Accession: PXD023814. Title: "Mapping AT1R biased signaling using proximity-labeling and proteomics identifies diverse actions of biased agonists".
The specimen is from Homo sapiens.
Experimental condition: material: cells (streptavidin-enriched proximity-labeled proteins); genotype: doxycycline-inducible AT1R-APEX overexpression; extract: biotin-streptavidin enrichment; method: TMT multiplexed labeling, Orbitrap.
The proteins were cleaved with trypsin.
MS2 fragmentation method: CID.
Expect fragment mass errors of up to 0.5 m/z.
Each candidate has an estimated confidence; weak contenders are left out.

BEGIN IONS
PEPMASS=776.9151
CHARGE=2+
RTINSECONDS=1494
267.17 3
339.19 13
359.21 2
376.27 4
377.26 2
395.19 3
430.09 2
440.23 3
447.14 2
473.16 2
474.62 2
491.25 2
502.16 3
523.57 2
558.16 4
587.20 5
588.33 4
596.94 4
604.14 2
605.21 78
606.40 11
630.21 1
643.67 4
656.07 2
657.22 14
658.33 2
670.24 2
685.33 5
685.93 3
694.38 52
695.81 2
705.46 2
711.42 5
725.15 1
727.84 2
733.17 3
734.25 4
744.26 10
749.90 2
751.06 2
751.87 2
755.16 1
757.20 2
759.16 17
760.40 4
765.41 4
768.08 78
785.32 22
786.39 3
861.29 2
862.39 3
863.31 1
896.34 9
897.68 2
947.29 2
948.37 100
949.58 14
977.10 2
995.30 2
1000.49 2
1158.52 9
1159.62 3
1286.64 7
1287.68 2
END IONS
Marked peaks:
267.17	y2
395.19	y3
558.16	b3
587.20	y5-H2O
605.21	y5
606.40	y5 M+1
657.22	b4
658.33	b4 M+1
768.08	precursor-H2O++
785.32	b5
786.39	b5 M+1
896.34	y7
948.37	b6
995.30	y8
1158.52	b8
1159.62	b8 M+1
1286.64	b9
1287.68	b9 M+1
Candidates, best first:
1. (tmt)-EAQVQYPLQTF (near certain)
Modified residues: a TMT 6/10/11-plex tag on the N-terminus
Calculated mass: 1551.8136 Da
Error: +1.3 ppm
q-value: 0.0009
Precursor neutral mass: 1551.816 Da